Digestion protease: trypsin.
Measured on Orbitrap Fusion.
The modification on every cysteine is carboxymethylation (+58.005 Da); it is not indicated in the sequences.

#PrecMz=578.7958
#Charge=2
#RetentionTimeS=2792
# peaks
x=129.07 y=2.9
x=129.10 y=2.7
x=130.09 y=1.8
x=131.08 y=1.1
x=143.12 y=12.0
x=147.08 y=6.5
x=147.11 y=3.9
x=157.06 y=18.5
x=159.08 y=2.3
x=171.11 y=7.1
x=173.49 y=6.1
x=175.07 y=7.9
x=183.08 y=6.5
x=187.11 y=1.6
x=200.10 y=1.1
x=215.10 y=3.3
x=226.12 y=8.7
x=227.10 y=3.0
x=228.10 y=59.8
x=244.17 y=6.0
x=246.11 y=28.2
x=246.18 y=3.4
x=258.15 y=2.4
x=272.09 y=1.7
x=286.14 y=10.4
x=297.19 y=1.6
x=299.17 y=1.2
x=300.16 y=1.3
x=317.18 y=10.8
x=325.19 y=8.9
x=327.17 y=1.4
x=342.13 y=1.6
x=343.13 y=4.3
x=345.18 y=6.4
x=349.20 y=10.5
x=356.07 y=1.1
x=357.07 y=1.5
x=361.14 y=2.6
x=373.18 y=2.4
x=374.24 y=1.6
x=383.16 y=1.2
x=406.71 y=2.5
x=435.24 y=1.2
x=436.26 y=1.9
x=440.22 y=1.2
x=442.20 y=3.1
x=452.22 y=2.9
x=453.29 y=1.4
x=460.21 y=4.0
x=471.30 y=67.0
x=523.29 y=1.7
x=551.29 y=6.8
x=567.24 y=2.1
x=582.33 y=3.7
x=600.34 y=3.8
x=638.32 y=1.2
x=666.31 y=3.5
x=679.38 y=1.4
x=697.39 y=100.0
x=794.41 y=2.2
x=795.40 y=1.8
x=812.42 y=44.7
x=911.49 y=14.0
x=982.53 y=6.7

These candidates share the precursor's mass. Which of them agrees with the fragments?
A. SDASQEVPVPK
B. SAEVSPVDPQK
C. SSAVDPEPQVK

SSAVDPEPQVK, labeled C.

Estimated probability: 99%
Annotated peaks:
y1-H2O 129.10
y1-NH3 130.09
internal SA-CO 131.08
internal AV-CO 143.12
a2 147.08
y1 147.11
b2-H2O 157.06
internal SA 159.08
internal AV 171.11
b2 175.07
internal VD-CO 187.11
internal VD 215.10
internal PQ 226.12
internal PE 227.10
b3-H2O 228.10
b3 246.11
y2 246.18
internal SAV 258.15
internal AVD 286.14
a4 317.18
internal PQV 325.19
b4-H2O 327.17
internal DPE 342.13
b4 345.18
y6²⁺ 349.20
internal SAVD 373.18
y3 374.24
y7²⁺ 406.71
b5-H2O 442.20
internal PEPQ 452.22
y4-H2O 453.29
b5 460.21
y4 471.30
internal PEPQV 551.29
y5-H2O 582.33
y5 600.34
y6-H2O 679.38
y6 697.39
y7-H2O 794.41
y7-NH3 795.40
y7 812.42
y8 911.49
y9 982.53